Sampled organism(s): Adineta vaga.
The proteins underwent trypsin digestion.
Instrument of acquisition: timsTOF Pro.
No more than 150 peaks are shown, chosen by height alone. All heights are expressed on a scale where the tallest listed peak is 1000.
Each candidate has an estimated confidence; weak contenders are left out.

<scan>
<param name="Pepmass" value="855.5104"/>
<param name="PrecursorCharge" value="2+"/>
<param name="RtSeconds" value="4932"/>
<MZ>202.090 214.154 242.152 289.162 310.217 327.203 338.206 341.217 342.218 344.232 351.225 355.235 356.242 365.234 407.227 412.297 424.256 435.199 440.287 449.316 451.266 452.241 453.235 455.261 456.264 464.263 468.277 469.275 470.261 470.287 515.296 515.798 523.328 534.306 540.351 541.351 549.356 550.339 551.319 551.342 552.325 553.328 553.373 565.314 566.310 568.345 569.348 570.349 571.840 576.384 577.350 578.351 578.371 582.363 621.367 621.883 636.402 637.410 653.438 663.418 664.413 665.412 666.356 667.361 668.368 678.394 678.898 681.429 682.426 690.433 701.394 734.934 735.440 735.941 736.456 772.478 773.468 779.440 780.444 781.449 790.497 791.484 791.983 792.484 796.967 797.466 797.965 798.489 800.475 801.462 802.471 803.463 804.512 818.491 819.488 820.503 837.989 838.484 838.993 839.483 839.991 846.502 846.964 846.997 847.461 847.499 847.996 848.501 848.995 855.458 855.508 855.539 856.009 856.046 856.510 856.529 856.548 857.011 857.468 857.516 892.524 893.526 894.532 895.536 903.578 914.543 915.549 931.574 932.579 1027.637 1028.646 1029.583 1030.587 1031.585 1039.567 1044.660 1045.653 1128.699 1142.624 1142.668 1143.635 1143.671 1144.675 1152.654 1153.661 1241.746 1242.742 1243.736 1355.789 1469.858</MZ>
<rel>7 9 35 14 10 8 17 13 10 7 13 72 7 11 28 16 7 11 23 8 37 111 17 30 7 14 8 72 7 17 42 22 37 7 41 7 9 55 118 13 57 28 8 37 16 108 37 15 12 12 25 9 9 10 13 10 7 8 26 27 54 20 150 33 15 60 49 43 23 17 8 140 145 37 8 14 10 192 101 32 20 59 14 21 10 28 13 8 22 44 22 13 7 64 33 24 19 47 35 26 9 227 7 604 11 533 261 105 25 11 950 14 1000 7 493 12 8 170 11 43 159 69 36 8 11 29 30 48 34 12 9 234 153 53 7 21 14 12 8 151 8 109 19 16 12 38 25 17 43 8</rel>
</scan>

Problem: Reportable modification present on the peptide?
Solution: None.

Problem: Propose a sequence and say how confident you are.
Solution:
- QLLNVLHIITLYNR: secure

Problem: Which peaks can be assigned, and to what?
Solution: 289.162 -> y2, 565.314 -> y4, 666.356 -> y5, 779.440 -> y6, 892.524 -> y7, 1029.583 -> y8, 515.296 -> y8²⁺, 1142.668 -> y9, 571.840 -> y9²⁺, 1241.746 -> y10, 621.367 -> y10²⁺, 1355.789 -> y11, 678.394 -> y11²⁺, 734.934 -> y12²⁺, 791.484 -> y13²⁺, 242.152 -> b2, 355.235 -> b3, 469.275 -> b4, 568.345 -> b5, 681.429 -> b6, 818.491 -> b7, 931.574 -> b8, 1044.660 -> b9, 435.199 -> y3-NH3, 338.206 -> b3-NH3, 451.266 -> b4-H2O, 550.339 -> b5-H2O, 551.319 -> b5-NH3, 663.418 -> b6-H2O, 664.413 -> b6-NH3, 800.475 -> b7-H2O, 801.462 -> b7-NH3, 914.543 -> b8-NH3, 1027.637 -> b9-NH3, 214.154 -> a2, 540.351 -> a5, 653.438 -> a6, 790.497 -> a7, 903.578 -> a8, 846.502 -> precursor-H2O²⁺, 846.997 -> precursor-NH3²⁺, 855.508 -> precursor²⁺, 327.203 -> internal LNV, 341.217 -> internal LLN, 440.287 -> internal LLNV, 464.263 -> internal NVLH, 356.242 -> b3 iso1, 515.798 -> y8²⁺ iso1, 541.351 -> a5 iso1, 551.342 -> b5-H2O iso1, 552.325 -> b5-NH3 iso1, 553.328 -> b5-NH3 iso2, 569.348 -> b5 iso1, 570.349 -> b5 iso2, 665.412 -> b6-NH3 iso1, 667.361 -> y5 iso1, 668.368 -> y5 iso2, 678.898 -> y11²⁺ iso1, 682.426 -> b6 iso1, 735.440 -> y12²⁺ iso1, 735.941 -> y12²⁺ iso2, 780.444 -> y6 iso1, 781.449 -> y6 iso2, 791.983 -> y13²⁺ iso1, 792.484 -> y13²⁺ iso2, 802.471 -> b7-NH3 iso1, 819.488 -> b7 iso1, 847.499 -> precursor-NH3²⁺ iso1, 847.996 -> precursor-NH3²⁺ iso2, 848.501 -> precursor-NH3²⁺ iso3, 856.009 -> precursor²⁺ iso1, 856.510 -> precursor²⁺ iso2, 857.011 -> precursor²⁺ iso3, 893.526 -> y7 iso1, 894.532 -> y7 iso2, 895.536 -> y7 iso3, 915.549 -> b8-NH3 iso1, 932.579 -> b8 iso1, 1028.646 -> b9-NH3 iso1, 1030.587 -> y8 iso1, 1031.585 -> y8 iso2, 1143.671 -> y9 iso1, 1144.675 -> y9 iso2, 1242.742 -> y10 iso1, 1243.736 -> y10 iso2

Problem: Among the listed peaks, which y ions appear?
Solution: y2, y4, y5, y6, y7, y8, y9, y10, y11, y12 and y13.

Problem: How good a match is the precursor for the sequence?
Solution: The theoretical m/z is 855.5067, which gives an error of +4.3 ppm.

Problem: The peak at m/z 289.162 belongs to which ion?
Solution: m/z 289.162 = y2; the last 2 residues (NR), charge 1+.

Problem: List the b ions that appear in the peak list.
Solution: b2, b3, b4, b5, b6, b7, b8 and b9.